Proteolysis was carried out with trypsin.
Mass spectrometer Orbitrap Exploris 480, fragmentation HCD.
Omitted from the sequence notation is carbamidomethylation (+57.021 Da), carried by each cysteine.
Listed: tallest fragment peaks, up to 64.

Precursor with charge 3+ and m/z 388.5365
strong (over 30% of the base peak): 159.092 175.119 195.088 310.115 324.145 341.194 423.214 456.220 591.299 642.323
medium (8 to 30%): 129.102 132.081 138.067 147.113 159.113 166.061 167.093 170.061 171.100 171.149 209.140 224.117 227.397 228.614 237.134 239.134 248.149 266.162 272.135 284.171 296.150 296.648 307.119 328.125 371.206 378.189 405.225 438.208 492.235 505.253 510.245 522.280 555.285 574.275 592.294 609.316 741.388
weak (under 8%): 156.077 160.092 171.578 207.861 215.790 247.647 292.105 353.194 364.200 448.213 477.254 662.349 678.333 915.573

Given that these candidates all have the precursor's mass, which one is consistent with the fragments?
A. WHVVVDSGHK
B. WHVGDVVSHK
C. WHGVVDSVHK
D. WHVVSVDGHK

Choice D (WHVVSVDGHK). The matched b and y ions number 10 for A, 6 for B, 3 for C and 13 for D.

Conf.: very high
Ions assigned:
- y1, 147.11
- y2, 284.17
- y3, 341.19
- y3++, 171.10
- y4, 456.22
- y4++, 228.61
- y5, 555.29
- y6, 642.32
- y7, 741.39
- b2, 324.15
- b3, 423.21
- b4, 522.28
- b5, 609.32
- y1-H2O, 129.10
- y2-H2O, 266.16
- y4-H2O, 438.21
- b5-H2O, 591.30
- a2, 296.15
- int. GH-CO, 167.09
- int. GH, 195.09
- int. HV-CO, 209.14
- int. HV, 237.13
- int. DGH, 310.12
- immonium W, 159.09